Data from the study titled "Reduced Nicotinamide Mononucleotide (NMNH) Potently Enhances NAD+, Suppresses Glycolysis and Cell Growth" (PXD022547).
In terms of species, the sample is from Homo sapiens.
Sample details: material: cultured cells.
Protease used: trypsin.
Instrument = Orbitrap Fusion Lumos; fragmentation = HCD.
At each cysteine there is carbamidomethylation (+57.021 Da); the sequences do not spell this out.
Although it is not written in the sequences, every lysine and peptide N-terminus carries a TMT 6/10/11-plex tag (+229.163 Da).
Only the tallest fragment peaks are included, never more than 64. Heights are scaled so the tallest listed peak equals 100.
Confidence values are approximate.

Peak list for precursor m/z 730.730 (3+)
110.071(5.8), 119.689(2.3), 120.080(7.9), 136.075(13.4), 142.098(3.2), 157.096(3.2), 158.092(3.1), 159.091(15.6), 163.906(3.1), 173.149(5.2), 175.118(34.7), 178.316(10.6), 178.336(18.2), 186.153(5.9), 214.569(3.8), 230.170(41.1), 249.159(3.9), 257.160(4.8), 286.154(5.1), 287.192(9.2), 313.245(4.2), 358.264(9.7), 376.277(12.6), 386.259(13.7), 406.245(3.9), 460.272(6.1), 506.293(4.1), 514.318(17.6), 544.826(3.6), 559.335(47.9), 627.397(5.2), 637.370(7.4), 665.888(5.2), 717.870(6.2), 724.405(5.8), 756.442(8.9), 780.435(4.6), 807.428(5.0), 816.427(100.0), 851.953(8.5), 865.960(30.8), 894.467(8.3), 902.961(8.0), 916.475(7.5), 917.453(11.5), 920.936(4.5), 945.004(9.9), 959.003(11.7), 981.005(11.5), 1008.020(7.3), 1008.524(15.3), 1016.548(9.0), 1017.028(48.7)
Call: GVQLECKGEGDVWVR (0.99)
Chemical formula: C90[13C]8H158N24[15N]2O28S | Calculated mass: 2189.1669 Da | Share of listed intensity explained: 65% | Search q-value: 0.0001 | Protein's organism: Homo sapiens | Residues whose order the peaks leave open: E9-D11
Assigned peaks:
816.427: b11²⁺
559.335: y4
230.170: tag ion
175.118: y1
865.960: b12²⁺
514.318: b3
159.091: immonium W
1008.524: b14²⁺
386.259: b2
959.003: b13²⁺
917.453: y8
358.264: a2
287.192: b1
756.442: b5
902.961: y13²⁺
916.475: b6
637.370: b7²⁺
717.870: y10²⁺
460.272: y3
665.888: b8²⁺
627.397: b4
286.154: internal VW
807.428: b11-H2O²⁺
257.160: y2-NH3
158.092: y1-NH3